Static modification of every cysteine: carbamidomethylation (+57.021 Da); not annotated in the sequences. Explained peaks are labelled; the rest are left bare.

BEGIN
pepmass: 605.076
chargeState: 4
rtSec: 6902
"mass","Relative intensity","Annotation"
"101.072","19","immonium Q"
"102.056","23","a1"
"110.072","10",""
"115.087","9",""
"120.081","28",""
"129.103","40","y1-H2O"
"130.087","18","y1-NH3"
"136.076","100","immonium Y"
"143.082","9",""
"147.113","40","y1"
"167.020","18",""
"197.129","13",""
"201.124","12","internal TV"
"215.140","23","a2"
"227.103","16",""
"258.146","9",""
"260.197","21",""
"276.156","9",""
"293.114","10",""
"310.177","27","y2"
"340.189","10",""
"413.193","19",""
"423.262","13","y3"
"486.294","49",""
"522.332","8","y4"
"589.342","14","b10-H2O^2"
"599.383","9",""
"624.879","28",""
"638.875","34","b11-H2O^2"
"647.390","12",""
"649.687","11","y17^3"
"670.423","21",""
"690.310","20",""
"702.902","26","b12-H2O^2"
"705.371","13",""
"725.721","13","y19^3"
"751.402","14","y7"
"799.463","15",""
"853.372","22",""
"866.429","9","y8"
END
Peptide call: ELLDTRIRPTVQEDGGDVIYK, probability 90%
Elemental formula: C105H173N29O36 | Calculated mass: 2416.2598 Da | From protein: NFU1 iron-sulfur cluster scaffold homolog, mitochondrial (NFU1, Q9UMS0) | Protein positions: 175-195 | Species: Homo sapiens | Stretches of unproven order: E1-L2, L3-D4, T5-E13, G15-D17

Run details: The sample originates from Homo sapiens. Experimental condition: method: Q Exactive, LC-MS/MS. The protease used was trypsin. Fragmentation was done with HCD.